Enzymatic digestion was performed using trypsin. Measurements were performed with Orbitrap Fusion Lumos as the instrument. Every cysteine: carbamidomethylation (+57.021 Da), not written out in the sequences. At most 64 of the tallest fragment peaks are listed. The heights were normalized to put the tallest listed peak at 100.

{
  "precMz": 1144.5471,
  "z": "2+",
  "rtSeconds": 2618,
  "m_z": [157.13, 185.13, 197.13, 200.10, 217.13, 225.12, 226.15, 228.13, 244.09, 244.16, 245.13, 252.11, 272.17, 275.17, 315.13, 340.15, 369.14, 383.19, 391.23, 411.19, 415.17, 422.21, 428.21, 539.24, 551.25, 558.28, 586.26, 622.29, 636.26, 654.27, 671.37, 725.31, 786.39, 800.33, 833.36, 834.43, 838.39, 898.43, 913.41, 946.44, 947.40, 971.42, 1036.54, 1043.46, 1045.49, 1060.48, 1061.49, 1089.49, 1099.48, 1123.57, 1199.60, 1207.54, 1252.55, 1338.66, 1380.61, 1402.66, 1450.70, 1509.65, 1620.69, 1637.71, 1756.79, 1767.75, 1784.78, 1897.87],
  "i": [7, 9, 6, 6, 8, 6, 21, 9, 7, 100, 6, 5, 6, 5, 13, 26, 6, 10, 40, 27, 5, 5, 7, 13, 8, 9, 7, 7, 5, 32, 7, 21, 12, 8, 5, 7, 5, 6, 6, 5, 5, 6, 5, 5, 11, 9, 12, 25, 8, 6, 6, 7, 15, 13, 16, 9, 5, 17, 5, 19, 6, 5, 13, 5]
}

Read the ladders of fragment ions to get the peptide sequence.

Precursor: m/z 1144.5471; charge: 2+; neutral mass: 2287.080 Da.

y series read C-terminus first; origin at water plus a proton (19.018):
y2 244.16: +225.14 = possibly K + P
y3 391.23: +147.07 = F
y? 1036.54: +645.31 = a gap (residues unknown)
y? 1199.60: +163.06 = Y
y? 1450.70: +251.10 = possibly H + N
End of the y ladder to MH+: 837.39 = a gap (residues unknown)

b-ion series, N-terminus onward, starting at 1.007 (a proton):
b? 225.12: +224.11 = a gap (residues unknown)
b? 340.15: +115.03 = D
b? 411.19: +71.04 = A
b? 539.24: +128.05 = Q
b? 654.27: +115.03 = D
b? 725.31: +71.04 = A
b? 838.39: +113.08 = L/I
b? 1089.49: +251.10 = possibly H + N
b? 1252.55: +163.06 = Y
b? 1380.61: +128.06 = Q
b? 1509.65: +129.04 = E
b? 1637.71: +128.06 = Q
b? 1784.78: +147.07 = F
b? 1897.87: +113.09 = L/I
Final b -> MH+ less water: 372.21 = a gap (residues unknown)

The steps fix [gap 224.11]DAQDAL[gap 251.10]YQEQFLF[gap 225.14], where a mass stands for residues that they leave open. Mass does not tell L from I, so L stands for either.

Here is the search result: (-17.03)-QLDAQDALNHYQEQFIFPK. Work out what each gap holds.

224.11: (-17.03)-QL, 224.116 by calculation
251.10: NH, 251.102 by calculation
225.14: PK, 225.148 by calculation
Peptide mass: 2287.091 Da (calculated).

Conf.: 99%
Ion assignments:
244.16  y2
391.23  y3
1036.54  y8
1199.60  y9
1450.70  y11
225.12  b2
340.15  b3
411.19  b4
539.24  b5
654.27  b6
725.31  b7
838.39  b8
1089.49  b10
1252.55  b11
1380.61  b12
1509.65  b13
1637.71  b14
1784.78  b15
1897.87  b16
226.15  y2-18
636.26  b6-18
1620.69  b14-17
1767.75  b15-17
197.13  a2
383.19  a4
1061.49  a10
1756.79  a15
157.13  internal-AL-28
185.13  internal-AL
200.10  internal-AQ
217.13  internal-FP-28
228.13  internal-LN
244.09  internal-QD
245.13  internal-FP
252.11  internal-NH
315.13  internal-DAQ
415.17  internal-NHY
428.21  internal-LDAQ